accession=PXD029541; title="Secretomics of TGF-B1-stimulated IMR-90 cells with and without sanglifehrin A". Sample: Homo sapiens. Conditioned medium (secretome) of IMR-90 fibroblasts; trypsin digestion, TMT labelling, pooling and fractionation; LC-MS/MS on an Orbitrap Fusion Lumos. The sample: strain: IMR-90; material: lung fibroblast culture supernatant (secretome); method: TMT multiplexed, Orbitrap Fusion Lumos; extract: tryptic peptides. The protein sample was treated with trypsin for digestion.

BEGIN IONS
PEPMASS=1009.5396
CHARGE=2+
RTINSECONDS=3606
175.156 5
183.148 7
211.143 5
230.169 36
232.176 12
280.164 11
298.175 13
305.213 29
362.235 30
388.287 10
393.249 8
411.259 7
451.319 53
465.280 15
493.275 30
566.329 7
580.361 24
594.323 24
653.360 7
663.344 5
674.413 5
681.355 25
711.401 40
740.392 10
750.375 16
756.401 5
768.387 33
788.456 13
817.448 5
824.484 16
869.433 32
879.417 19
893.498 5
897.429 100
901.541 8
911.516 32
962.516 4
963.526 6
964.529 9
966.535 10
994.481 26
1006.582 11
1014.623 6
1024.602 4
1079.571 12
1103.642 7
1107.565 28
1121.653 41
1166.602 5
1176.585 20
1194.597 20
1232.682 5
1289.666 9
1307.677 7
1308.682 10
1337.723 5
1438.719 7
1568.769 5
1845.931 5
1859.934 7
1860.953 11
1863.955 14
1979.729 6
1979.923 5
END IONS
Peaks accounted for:
183.148	int(PI-CO)
211.143	int(PI)
280.164	int(PIS-H2O)
298.175	int(PIS)
305.213	cleaved tag
362.235	b1
411.259	int(PISI)
451.319	y1
465.280	a2
493.275	b2
566.329	a3
580.361	y2
594.323	b3
653.360	a4
663.344	b4-H2O
681.355	b4
711.401	y3
740.392	a5
750.375	b5-H2O
768.387	b5
824.484	y4
869.433	a6
879.417	b6-H2O
897.429	b6
911.516	y5
994.481	b7
1006.582	y6-H2O
1024.602	y6
1079.571	a8
1103.642	y7-H2O
1107.565	b8
1121.653	y7
1166.602	a9
1176.585	b9-H2O
1194.597	b9
1232.682	y8-H2O
1289.666	b10-H2O
1307.677	b10
1308.682	b10 isotope
1337.723	y9
1438.719	b11
Possible identities:
* (tmtpro)-GMTSSEPISIMEK(tmtpro) | confident
Mods: a TMTpro tag on the N-terminus and a TMTpro tag on K13
Elemental formula: C74[13C]14H150N16[15N]4O28S2
Intensity explained: 80%
Bonds covered: 12 of 12
Protein match: Collagen alpha-1(XII) chain (COL12A1, Q99715)
Species: Homo sapiens
Neutral mass: 2017.065 Da
Residues whose order the peaks leave open: none